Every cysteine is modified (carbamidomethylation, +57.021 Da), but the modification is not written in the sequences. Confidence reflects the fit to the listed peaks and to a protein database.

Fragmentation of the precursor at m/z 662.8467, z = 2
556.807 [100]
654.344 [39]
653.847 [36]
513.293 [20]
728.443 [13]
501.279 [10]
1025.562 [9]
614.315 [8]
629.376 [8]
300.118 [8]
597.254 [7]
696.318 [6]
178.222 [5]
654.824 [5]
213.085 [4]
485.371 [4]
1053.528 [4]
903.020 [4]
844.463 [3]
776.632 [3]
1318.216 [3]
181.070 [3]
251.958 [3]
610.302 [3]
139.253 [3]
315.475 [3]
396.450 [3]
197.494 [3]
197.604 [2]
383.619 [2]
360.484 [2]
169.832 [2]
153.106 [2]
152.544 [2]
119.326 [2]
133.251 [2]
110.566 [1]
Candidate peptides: {"PDSPAEVKTQPR": 0.99}
PTMs: none
Formula: C56H93N17O20
Calculated monoisotopic mass: 1323.6783 Da
Precursor mass error: +0.4 ppm
Explained intensity: 80%
Cleavages seen: 7 of 11
Measured neutral mass: 1323.679 Da
Peak annotations: 556.807: y10++, 654.344: parent-NH3++, 653.847: parent-H2O++, 513.293: y9++, 728.443: y6, 501.279: y4, 1025.562: y9, 614.315: y11++, 629.376: y5, 300.118: b3, 597.254: b6, 696.318: b7, 213.085: b2, 1053.528: b10

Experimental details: Recorded for this sample: run type: standard. The peptide ions were fragmented by HCD. These are synthetic peptides, not a digest.